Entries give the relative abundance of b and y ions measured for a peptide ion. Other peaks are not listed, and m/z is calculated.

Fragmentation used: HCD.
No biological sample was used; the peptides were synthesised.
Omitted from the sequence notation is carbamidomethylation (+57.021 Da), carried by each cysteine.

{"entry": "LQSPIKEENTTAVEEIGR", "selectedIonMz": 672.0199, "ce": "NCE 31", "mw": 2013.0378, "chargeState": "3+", "mz": [175.119,232.140,242.150,329.182,345.224,351.693,474.267,539.319,570.798,603.310,621.322,702.378,738.370,773.415,794.912,835.418,843.439,874.463,886.955,925.499,975.511,1039.542,1089.553,1218.596,1347.639,1475.734], "rel_int": [17,18,93,29,22,6,40,5,5,100,3,91,23,93,4,4,28,48,62,7,17,7,16,16,21,9], "ion": ["y1","y2","b2","b3","y3","y6^2","y4","b5","b10^2","y5","b11^2","y6","y13^2","y7","y14^2","b15^2","y15^2","y8","y16^2","b8","y9","b9","y10","y11","y12","y13"]}

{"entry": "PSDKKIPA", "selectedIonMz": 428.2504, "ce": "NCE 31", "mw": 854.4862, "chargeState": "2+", "mz": [185.092,187.108,300.119,300.192,335.200,336.208,383.727,556.309,669.393,671.409], "rel_int": [7,100,7,4,3,3,5,13,22,6], "ion": ["b2","y2","b3","y3","b6^2","y6^2","b7^2","b5","b6","y6"]}

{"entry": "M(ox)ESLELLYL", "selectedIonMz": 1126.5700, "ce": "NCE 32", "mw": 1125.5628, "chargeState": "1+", "mz": [277.085,295.165,364.117,477.201,606.244,719.328], "rel_int": [100,20,55,29,69,44], "ion": ["b2","y2","b3","b4","b5","b6"]}

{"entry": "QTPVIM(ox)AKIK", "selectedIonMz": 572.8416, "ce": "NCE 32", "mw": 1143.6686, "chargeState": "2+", "mz": [147.113,230.114,260.197,360.228,388.292,409.762,458.288,459.329,499.789,508.812,606.364,719.448,818.517,915.570], "rel_int": [21,30,10,2,4,3,96,10,1,4,22,42,13,100], "ion": ["y1","b2","y2","y6^2","y3","y7^2","y8^2","y4","b9^2","y9^2","y5","y6","y7","y8"]}

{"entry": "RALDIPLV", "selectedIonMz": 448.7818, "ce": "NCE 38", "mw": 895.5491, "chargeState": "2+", "mz": [118.086,231.170,328.223,341.230,456.257,569.341,666.393,779.477], "rel_int": [7,2,3,1,100,58,1,3], "ion": ["y1","y2","y3","b3","b4","b5","b6","b7"]}

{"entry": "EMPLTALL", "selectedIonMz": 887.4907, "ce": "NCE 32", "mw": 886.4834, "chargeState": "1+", "mz": [245.186,261.090,358.143,417.271,471.227,572.275,627.408,643.312,756.396], "rel_int": [38,77,37,17,19,19,100,54,22], "ion": ["y2","b2","b3","y4","b4","b5","y6","b6","b7"]}

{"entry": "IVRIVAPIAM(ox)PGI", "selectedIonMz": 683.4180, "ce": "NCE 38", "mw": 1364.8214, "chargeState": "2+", "mz": [132.102,189.123,213.160,286.176,326.729,369.261,375.255,431.797,433.212,467.316,482.345,581.413,652.450,714.385,749.503,862.587,933.624,1080.660], "rel_int": [1,6,2,100,3,7,23,3,4,4,3,8,29,1,3,18,40,22], "ion": ["y1","y2","b2","y3","b6^2","b3","b7^2","b8^2","y4","b9^2","b4","b5","b6","y7","b7","b8","b9","b10"]}

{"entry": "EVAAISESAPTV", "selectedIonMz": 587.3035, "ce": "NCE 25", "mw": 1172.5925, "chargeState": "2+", "mz": [118.086,219.134,229.118,300.155,316.187,371.193,387.224,474.256,484.277,571.309,603.298,690.330,700.351,787.383,803.415,858.420,945.489,1056.521], "rel_int": [7,9,11,9,100,20,5,3,14,3,2,10,2,4,3,7,1,1], "ion": ["y1","y2","b2","b3","y3","b4","y4","y5","b5","b6","y6","y7","b7","b8","y8","b9","y10","b11"]}

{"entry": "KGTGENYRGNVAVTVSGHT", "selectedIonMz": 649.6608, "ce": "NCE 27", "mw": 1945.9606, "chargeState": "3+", "mz": [120.066,186.124,257.124,314.146,401.178,453.725,482.236,500.246,539.257,588.791,601.294,624.310,673.844,700.362,724.368,737.873,771.400,773.902,817.418,830.906,845.929,881.429,909.940], "rel_int": [6,18,41,18,35,6,6,12,6,24,53,47,59,18,41,12,18,24,24,24,88,29,100], "ion": ["y1","b2","y2","y3","y4","b8^2","b9^2","y5","b10^2","b11^2","y6","b12^2","b13^2","y7","b14^2","y14^2","y8","b15^2","b16^2","y16^2","b17^2","y17^2","y18^2"]}

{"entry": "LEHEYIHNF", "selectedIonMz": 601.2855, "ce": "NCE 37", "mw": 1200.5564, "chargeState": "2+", "mz": [166.086,243.134,280.129,380.193,417.188,461.725,480.222,509.235,518.746,530.272,672.299,693.336,785.383,822.378,959.437], "rel_int": [35,20,36,57,89,21,21,66,7,12,100,15,69,15,15], "ion": ["y1","b2","y2","b3","y3","b7^2","y7^2","b4","b8^2","y4","b5","y5","b6","y6","y7"]}

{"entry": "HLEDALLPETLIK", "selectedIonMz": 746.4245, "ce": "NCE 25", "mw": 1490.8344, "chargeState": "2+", "mz": [147.113,251.150,260.197,373.281,380.193,474.329,495.220,560.288,566.257,616.830,673.372,677.895,679.341,700.424,792.425,813.508,889.478,926.592,997.629,1018.520,1112.656,1119.568,1232.652,1241.699,1345.736,1354.783], "rel_int": [12,95,12,4,12,9,18,7,16,4,2,2,28,62,69,27,1,16,15,8,24,8,14,100,9,21], "ion": ["y1","b2","y2","y3","b3","y4","b4","b10^2","b5","b11^2","b12^2","y12^2","b6","y6","b7","y7","b8","y8","y9","b9","y10","b10","b11","y11","b12","y12"]}

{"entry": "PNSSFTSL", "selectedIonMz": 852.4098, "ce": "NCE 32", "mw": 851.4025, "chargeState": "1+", "mz": [212.103,219.134,299.135,320.182,386.167,467.250,533.235,634.283,721.315], "rel_int": [94,9,100,11,57,4,23,12,10], "ion": ["b2","y2","b3","y3","b4","y4","b5","b6","b7"]}

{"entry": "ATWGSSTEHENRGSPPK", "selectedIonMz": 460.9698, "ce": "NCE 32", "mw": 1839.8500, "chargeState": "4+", "mz": [147.113,171.113,173.092,244.166,341.177,341.218,378.212,417.874,442.733,446.885,475.895,485.272,494.903,511.262,556.929,575.784,590.257,626.307,669.823,678.800,713.339,741.850,755.416,834.890,884.458,1021.517], "rel_int": [34,6,47,29,6,46,16,9,17,21,19,5,69,40,3,20,3,34,46,4,37,100,8,4,8,6], "ion": ["y1","y3^2","b2","y2","y9^3","y3","y7^2","y11^3","y8^2","y12^3","y13^3","y5","y14^3","y9^2","y15^3","y10^2","b6","y11^2","y12^2","b12^2","y13^2","y14^2","y7","y15^2","y8","y9"]}